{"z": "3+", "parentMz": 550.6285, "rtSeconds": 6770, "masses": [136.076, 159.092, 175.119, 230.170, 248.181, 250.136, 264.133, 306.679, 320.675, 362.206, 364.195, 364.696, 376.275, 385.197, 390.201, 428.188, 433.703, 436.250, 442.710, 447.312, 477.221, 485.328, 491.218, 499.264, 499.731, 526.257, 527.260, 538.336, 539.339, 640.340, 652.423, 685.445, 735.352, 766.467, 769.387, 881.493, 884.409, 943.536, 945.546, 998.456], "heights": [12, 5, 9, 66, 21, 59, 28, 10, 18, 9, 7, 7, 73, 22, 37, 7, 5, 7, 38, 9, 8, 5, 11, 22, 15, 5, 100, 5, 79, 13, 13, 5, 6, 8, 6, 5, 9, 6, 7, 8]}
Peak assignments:
- 527.260: b2
- 539.339: y2
- 376.275: y1
- 230.170: intact tag
- 442.710: b5++
- 390.201: b1
- 264.133: b2++
- 385.197: b4++
- 499.264: a2
- 320.675: b3++
- 499.731: b6++
- 652.423: y3
- 640.340: b3
- 136.076: Y immonium
- 491.218: b6-NH3++
- 362.206: a1
- 884.409: b5
- 998.456: b6
- 766.467: y4
- 769.387: b4
- 881.493: y5
- 433.703: b5-H2O++
Top hit: [TMT6plex]-C[Carbamidomethyl]HLEDNLYK[TMT6plex] (confidence 99%)
Modified residues: a TMT 6/10/11-plex tag on the N-terminus, carbamidomethylation on C1 and a TMT 6/10/11-plex tag on K9 | Calculated monoisotopic mass: 1648.8649 Da | Precursor mass error: -0.7 ppm | Bonds covered: 8 of 8 | Source protein: Integrin beta-2 (ITGB2, P05107) | Location: 286-294 | Organism: Homo sapiens | Neutral mass: 1648.864 Da

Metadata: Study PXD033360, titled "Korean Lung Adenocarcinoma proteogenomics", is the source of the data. Taxonomy: Homo sapiens. Conditions of this sample: material: lung tissue; clinical group: never-smoker lung adenocarcinoma without EGFR or ALK alteration; extract: tryptic peptides, high-pH reversed-phase fraction, global proteome; fraction: 9. Protein digestion was performed with trypsin. Mass spectrometer: Q Exactive. Fragmentation method: HCD.